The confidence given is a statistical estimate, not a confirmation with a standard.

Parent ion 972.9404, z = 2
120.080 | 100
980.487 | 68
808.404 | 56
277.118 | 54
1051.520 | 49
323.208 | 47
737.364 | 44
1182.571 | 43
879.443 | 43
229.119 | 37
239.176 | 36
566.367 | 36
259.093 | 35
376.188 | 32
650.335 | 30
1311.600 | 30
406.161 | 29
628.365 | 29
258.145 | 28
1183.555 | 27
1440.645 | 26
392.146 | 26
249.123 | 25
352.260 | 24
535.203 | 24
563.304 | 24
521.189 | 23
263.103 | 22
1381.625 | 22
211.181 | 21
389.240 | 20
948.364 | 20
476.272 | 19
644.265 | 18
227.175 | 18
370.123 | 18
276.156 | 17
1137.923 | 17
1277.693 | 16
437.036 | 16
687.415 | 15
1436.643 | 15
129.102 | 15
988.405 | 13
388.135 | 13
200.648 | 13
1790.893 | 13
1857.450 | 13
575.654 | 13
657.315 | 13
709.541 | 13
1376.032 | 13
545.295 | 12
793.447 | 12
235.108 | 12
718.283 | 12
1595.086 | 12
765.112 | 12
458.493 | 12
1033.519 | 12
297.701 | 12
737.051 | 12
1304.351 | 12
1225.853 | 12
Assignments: 276.156: y(2) +EK, 389.240: y(3) +L, 476.272: y(4) +S, 563.304: y(5) +S, 650.335: y(6) +S, 737.364: y(7) +S, 808.404: y(8) +A, 879.443: y(9) +A, 980.487: y(10) +T, 1051.520: y(11) +A, 1182.571: y(12) +M, 1311.600: y(13) +E, 1440.645: y(14) +Q[Deamidated], 229.119: b(2) +LD, 376.188: b(3) +F, 129.102: y(1)-H2O, 258.145: y(2)-H2O, 545.295: y(5)-H2O, 1033.519: y(11)-H2O, 948.364: b(8)-NH3, 235.108: int(DF-CO), 249.123: int(FE-CO), 259.093: int(EQ[Deamidated]), 263.103: int(DF), 277.118: int(FE), 370.123: int(EQ[Deamidated]E-H2O), 388.135: int(EQ[Deamidated]E), 392.146: int(DFE), 406.161: int(FEQ[Deamidated]), 521.189: int(DFEQ[Deamidated]), 535.203: int(FEQ[Deamidated]E), 120.080: Imm-F
Proposed peptide: LDFEQ[Deamidated]EMATAASSSSLEK (99%)
Mods: deamidation on Q5
Monoisotopic mass: 1943.8670 Da
Mass error: -0.4 ppm
Residues whose order the peaks leave open: L1-D2, E17-K18

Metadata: Taxon: Homo sapiens. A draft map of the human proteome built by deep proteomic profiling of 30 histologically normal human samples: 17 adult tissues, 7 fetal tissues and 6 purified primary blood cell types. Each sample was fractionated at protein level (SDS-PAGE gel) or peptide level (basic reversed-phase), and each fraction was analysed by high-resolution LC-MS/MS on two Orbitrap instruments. Experimental condition: clinical group: histologically normal; time: adult; material: gallbladder; extract: basic reversed-phase peptide fractionation; method: basic reversed-phase fractionation, LTQ Orbitrap Elite; fraction: 02. Fragmentation type: HCD.